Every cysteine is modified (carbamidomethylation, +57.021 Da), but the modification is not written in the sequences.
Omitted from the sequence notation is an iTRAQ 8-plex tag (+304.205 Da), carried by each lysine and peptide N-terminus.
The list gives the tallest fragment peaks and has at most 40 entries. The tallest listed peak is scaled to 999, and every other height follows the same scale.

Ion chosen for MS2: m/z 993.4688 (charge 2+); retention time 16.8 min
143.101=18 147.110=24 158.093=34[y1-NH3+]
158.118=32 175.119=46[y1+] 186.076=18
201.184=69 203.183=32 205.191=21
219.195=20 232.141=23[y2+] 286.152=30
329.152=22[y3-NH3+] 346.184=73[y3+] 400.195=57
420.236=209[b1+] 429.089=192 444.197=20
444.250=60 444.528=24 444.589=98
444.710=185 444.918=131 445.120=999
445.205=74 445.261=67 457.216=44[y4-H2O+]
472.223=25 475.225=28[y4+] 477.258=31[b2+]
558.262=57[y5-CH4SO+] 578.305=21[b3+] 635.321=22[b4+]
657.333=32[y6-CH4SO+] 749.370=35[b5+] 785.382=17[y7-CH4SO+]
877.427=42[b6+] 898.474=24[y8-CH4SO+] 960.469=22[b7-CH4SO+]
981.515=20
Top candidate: DGTGNQM[+15.9949]LQVM[+15.9949]ENGR
ID confidence: 99%
Other possibilities: none
PTMs: oxidation on M7 and oxidation on M11
Share of listed intensity explained: 26%
Protein: Vacuolar protein sorting 13 homolog A (Vps13a, A0A8I6A4A2)
Protein positions: 3048-3062
Precursor neutral mass: 1984.923 Da

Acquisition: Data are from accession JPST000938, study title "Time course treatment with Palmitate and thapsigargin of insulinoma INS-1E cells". Species sampled: Rattus rattus. Recorded for this sample: material: INS-1E insulinoma cells; strain: INS-1E. Protein cleavage by trypsin. Setup: LTQ Orbitrap Velos, HCD.